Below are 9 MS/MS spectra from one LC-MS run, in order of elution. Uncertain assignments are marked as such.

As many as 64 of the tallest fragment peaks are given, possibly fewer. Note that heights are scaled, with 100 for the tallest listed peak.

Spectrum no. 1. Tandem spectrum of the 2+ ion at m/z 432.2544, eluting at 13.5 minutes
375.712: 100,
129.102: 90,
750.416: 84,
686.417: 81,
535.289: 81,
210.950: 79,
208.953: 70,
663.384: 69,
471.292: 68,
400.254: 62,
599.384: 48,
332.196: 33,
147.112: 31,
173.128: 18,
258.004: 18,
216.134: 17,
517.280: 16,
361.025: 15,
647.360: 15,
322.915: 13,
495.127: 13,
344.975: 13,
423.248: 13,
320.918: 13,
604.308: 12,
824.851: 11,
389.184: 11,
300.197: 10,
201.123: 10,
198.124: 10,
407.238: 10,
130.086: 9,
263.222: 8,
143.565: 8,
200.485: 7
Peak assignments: {"147.11": "y1", "535.29": "y5", "663.38": "y6", "332.20": "y6 2+", "750.42": "y7", "375.71": "y7 2+", "201.12": "b2", "129.10": "y1-H2O", "130.09": "y1-NH3", "471.29": "y5-CH4SO", "599.38": "y6-CH4SO", "300.20": "y6-CH4SO 2+", "686.42": "y7-CH4SO", "173.13": "a2", "400.25": "precursor-CH4SO 2+", "423.25": "precursor-H2O 2+", "389.18": "int(GM[Oxidation]LA)"}
Top hit: LSKGM[Oxidation]LAK
Posterior probability: 80%
Other possibilities: other, 20%

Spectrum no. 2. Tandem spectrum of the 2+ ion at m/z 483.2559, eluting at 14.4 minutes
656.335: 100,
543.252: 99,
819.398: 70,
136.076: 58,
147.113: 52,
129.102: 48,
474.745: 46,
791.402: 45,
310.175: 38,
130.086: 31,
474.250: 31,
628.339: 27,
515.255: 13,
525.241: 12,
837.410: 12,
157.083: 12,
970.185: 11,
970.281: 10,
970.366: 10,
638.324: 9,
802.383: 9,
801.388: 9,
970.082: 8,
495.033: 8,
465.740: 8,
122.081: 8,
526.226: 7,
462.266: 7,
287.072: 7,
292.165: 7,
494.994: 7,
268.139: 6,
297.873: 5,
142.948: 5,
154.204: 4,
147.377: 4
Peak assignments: {"147.11": "y1", "310.18": "y2", "543.25": "b4", "656.34": "b5", "819.40": "b6", "129.10": "y1-H2O", "130.09": "y1-NH3", "292.17": "y2-H2O", "268.14": "b2-NH3", "525.24": "b4-H2O", "526.23": "b4-NH3", "638.32": "b5-H2O", "801.39": "b6-H2O", "515.26": "a4", "628.34": "a5", "791.40": "a6", "474.25": "precursor-H2O 2+", "474.75": "precursor-NH3 2+", "136.08": "imm. Y"}
Top hit: QREELYK
Posterior probability: 55%
Other possibilities: other, 45%

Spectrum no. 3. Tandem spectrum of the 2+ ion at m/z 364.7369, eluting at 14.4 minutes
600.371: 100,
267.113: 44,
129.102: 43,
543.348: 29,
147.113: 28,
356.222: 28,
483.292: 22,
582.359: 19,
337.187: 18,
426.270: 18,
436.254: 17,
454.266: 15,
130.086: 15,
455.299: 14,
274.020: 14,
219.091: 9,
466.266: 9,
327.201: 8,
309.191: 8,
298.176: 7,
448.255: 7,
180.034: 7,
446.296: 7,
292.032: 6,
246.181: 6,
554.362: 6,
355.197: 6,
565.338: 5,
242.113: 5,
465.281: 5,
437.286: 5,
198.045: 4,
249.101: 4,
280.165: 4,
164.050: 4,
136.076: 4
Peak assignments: {"147.11": "y1", "246.18": "y2", "446.30": "y4", "543.35": "y5", "600.37": "y6", "483.29": "b5", "582.36": "b6", "129.10": "y1-H2O", "130.09": "y1-NH3", "465.28": "b5-H2O", "466.27": "b5-NH3", "565.34": "b6-NH3", "455.30": "a5", "554.36": "a6", "356.22": "precursor-NH3 2+", "242.11": "int(GPS)", "280.17": "int(PSL-H2O)", "298.18": "int(PSL)", "355.20": "int(GPSL)"}
Top hit: KGPSLVK
Posterior probability: 90%
Elemental formula: C33H61N9O9
Intensity explained: 65%
Source protein: Ribosomal protein L13 (SS50377_18978, V6LAZ2)
Species: Spironucleus salmonicida

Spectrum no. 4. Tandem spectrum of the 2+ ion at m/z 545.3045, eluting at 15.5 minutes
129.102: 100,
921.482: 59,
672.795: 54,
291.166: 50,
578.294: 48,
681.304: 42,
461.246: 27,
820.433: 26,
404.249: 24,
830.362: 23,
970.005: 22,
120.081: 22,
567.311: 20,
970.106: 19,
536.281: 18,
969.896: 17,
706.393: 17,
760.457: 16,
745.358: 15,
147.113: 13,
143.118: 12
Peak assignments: -
Top hit: no confident match

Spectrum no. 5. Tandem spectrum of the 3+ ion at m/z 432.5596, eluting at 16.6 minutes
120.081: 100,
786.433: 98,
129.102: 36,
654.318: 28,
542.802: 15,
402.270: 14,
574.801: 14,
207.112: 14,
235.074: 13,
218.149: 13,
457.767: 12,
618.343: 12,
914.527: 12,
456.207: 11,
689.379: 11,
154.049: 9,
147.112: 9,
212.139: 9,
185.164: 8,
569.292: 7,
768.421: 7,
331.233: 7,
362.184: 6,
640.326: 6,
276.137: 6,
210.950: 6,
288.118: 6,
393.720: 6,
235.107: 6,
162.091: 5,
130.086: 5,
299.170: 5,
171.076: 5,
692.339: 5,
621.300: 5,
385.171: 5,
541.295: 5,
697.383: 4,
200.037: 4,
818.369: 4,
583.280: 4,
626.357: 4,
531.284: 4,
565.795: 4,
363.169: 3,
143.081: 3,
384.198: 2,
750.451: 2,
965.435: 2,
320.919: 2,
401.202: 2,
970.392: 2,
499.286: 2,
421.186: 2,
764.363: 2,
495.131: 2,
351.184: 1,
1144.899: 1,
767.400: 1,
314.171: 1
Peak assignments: {"147.11": "y1", "218.15": "y2", "331.23": "y3", "402.27": "y4", "618.34": "y6", "689.38": "y7", "786.43": "y8", "393.72": "y8 2+", "914.53": "y9", "457.77": "y9 2+", "531.28": "y10 2+", "574.80": "y11 2+", "235.11": "b2", "965.44": "b9", "129.10": "y1-H2O", "130.09": "y1-NH3", "768.42": "y8-H2O", "499.29": "y10-CH4SO 2+", "542.80": "y11-CH4SO 2+", "565.80": "y11-H2O 2+", "207.11": "a2", "235.07": "int(SM[Oxidation])", "276.14": "int(M[Oxidation]K)", "288.12": "int(ASE)", "314.17": "int(EAL)", "363.17": "int(SM[Oxidation]K)", "385.17": "int(PASE)", "401.20": "int(SEAL)", "456.21": "int(PASEA)", "569.29": "int(PASEAL)", "120.08": "imm. F"}
Top hit: FSM[Oxidation]KPASEALAK
Posterior probability: 99%
Elemental formula: C57H94N14O18S
Intensity explained: 76%
Source protein: Phosphoglycerate kinase (SS50377_11033, V6LVR5)
Species: Spironucleus salmonicida

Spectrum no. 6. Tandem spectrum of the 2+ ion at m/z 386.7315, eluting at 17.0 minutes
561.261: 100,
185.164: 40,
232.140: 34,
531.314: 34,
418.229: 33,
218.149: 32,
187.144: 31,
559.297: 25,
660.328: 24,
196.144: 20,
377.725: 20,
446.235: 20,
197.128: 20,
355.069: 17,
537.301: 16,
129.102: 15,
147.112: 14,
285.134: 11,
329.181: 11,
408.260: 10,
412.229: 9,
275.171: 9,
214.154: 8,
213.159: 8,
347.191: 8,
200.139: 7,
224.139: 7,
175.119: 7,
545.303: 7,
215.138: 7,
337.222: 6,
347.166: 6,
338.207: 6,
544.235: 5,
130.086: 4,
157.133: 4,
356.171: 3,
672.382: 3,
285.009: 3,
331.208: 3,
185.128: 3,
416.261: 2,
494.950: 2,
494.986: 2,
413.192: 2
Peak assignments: {"147.11": "y1", "218.15": "y2", "347.19": "y3", "418.23": "y4", "531.31": "y5", "129.10": "y1-H2O", "130.09": "y1-NH3", "200.14": "y2-H2O", "329.18": "y3-H2O", "224.14": "b2-H2O", "337.22": "b3-H2O", "338.21": "b3-NH3", "408.26": "b4-H2O", "537.30": "b5-H2O", "214.15": "a2", "377.73": "precursor-H2O 2+"}
Top hit: QILAEAK
Posterior probability: 95%
Elemental formula: C34H61N9O11
Intensity explained: 35%
Source protein: fructose-bisphosphate aldolase (SS50377_10475, V6M755)
Species: Spironucleus salmonicida

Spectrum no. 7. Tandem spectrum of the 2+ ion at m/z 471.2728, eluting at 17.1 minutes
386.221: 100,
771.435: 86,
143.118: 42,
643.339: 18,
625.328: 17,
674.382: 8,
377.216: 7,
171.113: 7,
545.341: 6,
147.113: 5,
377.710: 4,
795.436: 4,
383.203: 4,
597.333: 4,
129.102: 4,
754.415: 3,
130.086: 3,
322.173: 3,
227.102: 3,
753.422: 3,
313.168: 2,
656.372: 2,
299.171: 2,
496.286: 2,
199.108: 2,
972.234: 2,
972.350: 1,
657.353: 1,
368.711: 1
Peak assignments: {"147.11": "y1", "545.34": "y4", "674.38": "y5", "771.44": "y6", "386.22": "y6 2+", "171.11": "b2", "795.44": "b7", "129.10": "y1-H2O", "130.09": "y1-NH3", "656.37": "y5-H2O", "657.35": "y5-NH3", "753.42": "y6-H2O", "754.42": "y6-NH3", "377.22": "y6-H2O 2+", "377.71": "y6-NH3 2+", "143.12": "a2", "199.11": "int(PE-CO)", "227.10": "int(PE)", "383.20": "int(PER)", "496.29": "int(LPER)", "625.33": "int(PERLE)"}
Top hit: GLPERLEK
Posterior probability: 85%
Other possibilities: other, 15%
Elemental formula: C41H72N12O13
Intensity explained: 90%
Source protein: Actin (SS50377_15845, V6LIA4)
Species: Spironucleus salmonicida

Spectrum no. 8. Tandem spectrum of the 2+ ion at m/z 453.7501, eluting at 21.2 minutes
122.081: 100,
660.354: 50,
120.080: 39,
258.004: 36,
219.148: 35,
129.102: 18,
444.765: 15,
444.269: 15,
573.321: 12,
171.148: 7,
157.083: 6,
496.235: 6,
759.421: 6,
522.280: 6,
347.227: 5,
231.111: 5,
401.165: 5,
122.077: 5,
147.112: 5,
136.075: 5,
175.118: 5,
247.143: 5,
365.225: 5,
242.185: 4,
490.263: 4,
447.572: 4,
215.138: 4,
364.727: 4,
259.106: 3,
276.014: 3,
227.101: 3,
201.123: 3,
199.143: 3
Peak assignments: {"147.11": "y1", "347.23": "y3", "573.32": "y5", "660.35": "y6", "759.42": "y7", "247.14": "b2", "129.10": "y1-H2O", "242.19": "y2-H2O", "219.15": "a2", "401.17": "int(SPES)", "120.08": "imm. F"}
Top hit: FVSPESIK
Posterior probability: 90%
Elemental formula: C42H67N9O13
Intensity explained: 43%
Source protein: Glucokinase (SS50377_10915, V6LW78)
Species: Spironucleus salmonicida

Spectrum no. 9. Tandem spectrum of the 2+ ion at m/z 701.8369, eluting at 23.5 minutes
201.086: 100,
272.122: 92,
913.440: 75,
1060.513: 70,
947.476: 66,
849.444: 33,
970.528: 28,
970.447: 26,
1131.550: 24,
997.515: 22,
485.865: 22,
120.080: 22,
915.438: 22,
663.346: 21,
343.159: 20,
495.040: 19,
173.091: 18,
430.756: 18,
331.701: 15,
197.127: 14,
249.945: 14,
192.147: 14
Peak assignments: {"663.35": "y6", "913.44": "y8", "1060.51": "y9", "1131.55": "y10", "201.09": "b2", "272.12": "b3", "343.16": "b4", "849.44": "y8-CH4SO", "173.09": "a2", "120.08": "imm. F"}
Top hit: AEAAFSYNAAM[Oxidation]IK
Posterior probability: 90%
Elemental formula: C62H95N15O20S
Intensity explained: 63%
Source protein: Alcohol dehydrogenase (SS50377_11392, V6LUY4)
Species: Spironucleus salmonicida

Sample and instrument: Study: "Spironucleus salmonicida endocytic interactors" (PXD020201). The specimen is from Spironucleus salmonicida. The digesting enzyme was trypsin. MS used: Orbitrap Fusion Lumos.